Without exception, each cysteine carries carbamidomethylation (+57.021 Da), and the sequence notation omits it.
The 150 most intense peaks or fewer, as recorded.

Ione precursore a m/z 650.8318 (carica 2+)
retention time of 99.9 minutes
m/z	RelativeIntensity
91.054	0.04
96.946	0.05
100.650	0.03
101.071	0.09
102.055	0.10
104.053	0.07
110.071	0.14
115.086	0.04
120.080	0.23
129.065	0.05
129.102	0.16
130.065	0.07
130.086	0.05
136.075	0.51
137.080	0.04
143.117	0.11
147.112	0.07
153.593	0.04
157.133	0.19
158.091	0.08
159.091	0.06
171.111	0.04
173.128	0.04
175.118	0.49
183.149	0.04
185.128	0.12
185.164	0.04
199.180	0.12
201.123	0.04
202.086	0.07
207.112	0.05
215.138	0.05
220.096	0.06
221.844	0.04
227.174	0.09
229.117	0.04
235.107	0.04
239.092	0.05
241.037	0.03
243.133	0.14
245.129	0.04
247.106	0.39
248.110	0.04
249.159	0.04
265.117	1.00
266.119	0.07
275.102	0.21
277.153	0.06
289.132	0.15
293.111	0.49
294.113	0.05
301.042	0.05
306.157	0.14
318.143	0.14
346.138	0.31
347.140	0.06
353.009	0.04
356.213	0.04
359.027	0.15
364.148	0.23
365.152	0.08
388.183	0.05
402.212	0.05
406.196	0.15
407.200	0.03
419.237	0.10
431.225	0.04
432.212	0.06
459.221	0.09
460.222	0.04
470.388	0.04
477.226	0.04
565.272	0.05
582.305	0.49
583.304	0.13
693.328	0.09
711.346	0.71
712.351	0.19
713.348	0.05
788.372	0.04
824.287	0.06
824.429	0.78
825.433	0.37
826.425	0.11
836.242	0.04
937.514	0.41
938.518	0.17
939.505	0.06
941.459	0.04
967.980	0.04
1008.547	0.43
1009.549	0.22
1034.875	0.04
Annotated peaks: 175.12 y1+, 306.16 y2+, 419.24 y3+, 582.31 y4+, 711.35 y5+, 824.43 y6+, 937.51 y7+, 1008.55 y8+, 293.11 b2+, 364.15 b3+, 477.23 b4+, 158.09 y1-NH3+, 289.13 y2-NH3+, 402.21 y3-NH3+, 565.27 y4-NH3+, 693.33 y5-H2O+, 275.10 b2-H2O+, 346.14 b3-H2O+, 459.22 b4-H2O+, 102.06 a1+, 265.12 a2+, 157.13 int(AL-CO), 185.13 int(AL), 199.18 int(LL-CO), 207.11 int(YA-CO), 215.14 int(LE-CO), 227.17 int(LL), 235.11 int(YA), 243.13 int(LE), 245.13 int(LM), 249.16 int(YL-CO), 277.15 int(YL), 356.21 int(LLE), 388.18 int(LEY-H2O), 406.20 int(LEY), 104.05 immonium M, 136.08 immonium Y, 137.08 immonium Y isotope, 266.12 a2+ isotope, 294.11 b2+ isotope, 347.14 b3-H2O+ isotope, 365.15 b3+ isotope, 407.20 int(LEY) isotope, 460.22 b4-H2O+ isotope, 583.30 y4+ isotope, 712.35 y5+ isotope, 825.43 y6+ isotope, 938.52 y7+ isotope, 1009.55 y8+ isotope
Rank 1: EYALLEYLMR
Confidence: 0.99
Monoisotopic mass: 1299.6533 Da; Share of listed intensity explained: 75%; Cleavages seen: 8 of 9; Taxon: Nitrospira moscoviensis; Precursor neutral mass: 1299.649 Da; Residues whose order the peaks leave open: E1-Y2

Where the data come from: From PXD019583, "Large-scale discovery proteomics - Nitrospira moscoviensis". Organism of origin: Nitrospira moscoviensis. Recorded for this sample: run type: fraction series; strain: M-1; genome: NZ_CP011801.1; material: cells; medium: NOB mineral salts medium with nitrite; setting: membrane bioreactor, steady state; extract: soluble protein fraction, high pH reversed-phase fractionated; fraction: high pH fraction 6. The proteins were cleaved with trypsin. Data were collected on Q Exactive.